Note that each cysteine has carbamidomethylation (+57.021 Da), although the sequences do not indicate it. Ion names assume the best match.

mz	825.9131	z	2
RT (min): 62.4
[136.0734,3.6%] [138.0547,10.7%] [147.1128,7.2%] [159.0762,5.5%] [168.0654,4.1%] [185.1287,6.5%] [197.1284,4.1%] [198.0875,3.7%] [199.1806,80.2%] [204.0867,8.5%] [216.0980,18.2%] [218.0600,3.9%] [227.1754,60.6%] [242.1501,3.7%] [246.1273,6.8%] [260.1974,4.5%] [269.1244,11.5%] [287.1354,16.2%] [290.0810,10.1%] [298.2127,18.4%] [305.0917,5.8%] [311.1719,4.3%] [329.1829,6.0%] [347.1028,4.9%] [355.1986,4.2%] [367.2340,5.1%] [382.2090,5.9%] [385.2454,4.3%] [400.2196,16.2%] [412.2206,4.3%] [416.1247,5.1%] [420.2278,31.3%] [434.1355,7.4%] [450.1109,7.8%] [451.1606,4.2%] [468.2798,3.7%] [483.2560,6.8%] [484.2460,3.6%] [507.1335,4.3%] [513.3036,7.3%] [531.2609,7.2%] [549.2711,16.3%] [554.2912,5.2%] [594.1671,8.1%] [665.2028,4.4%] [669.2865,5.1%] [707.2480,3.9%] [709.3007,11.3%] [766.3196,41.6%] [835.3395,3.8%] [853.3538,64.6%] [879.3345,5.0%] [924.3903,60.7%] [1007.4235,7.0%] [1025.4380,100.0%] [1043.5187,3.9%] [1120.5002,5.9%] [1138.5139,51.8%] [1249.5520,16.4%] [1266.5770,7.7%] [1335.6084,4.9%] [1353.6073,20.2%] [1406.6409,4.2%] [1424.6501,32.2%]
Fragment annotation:
147.1128	y1 +K
260.1974	y2 +I
420.2278	y3 +C
549.2711	y4 +E
709.3007	y5 +C
766.3196	y6 +G
853.3538	y7 +S
924.3903	y8 +A
1025.4380	y9 +T
1138.5139	y10 +L
1266.5770	y11 +Q
1353.6073	y12 +S
1424.6501	y13 +A
227.1754	b2 +II
298.2127	b3 +A
385.2454	b4 +S
513.3036	b5 +Q
531.2609	y4-H2O
835.3395	y7-H2O
1007.4235	y9-H2O
1249.5520	y11-NH3
1335.6084	y12-H2O
1406.6409	y13-H2O
367.2340	b4-H2O
199.1806	a2
159.0762	int. AS
185.1287	int. IA
198.0875	int. SQ-H2O
216.0980	int. SQ
218.0600	int. GC
242.1501	int. QL
269.1244	int. ASQ-H2O
287.1354	int. ASQ
290.0810	int. CE
305.0917	int. SGC
311.1719	int. SQL-H2O
329.1829	int. SQL
347.1028	int. GCE
400.2196	int. IASQ
434.1355	int. SGCE
450.1109	int. CEC
507.1335	int. GCEC
Proposed sequence: IIASQLTASGCECIK (99%)
Chemical formula: C68H119N19O24S2
Bonds covered: 13 of 14
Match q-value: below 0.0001
Measured neutral mass: 1649.812 Da
Order not fixed by the main ion series: none

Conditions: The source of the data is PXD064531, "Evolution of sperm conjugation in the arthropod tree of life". Sample details: organism: Cuerna striata; material: spermatostyles (pooled from several males); extract: SDS-PAGE gel slice, in-gel tryptic digest; fraction: gel slice 3. The proteins were cleaved with trypsin. Data were collected on Orbitrap Fusion Lumos.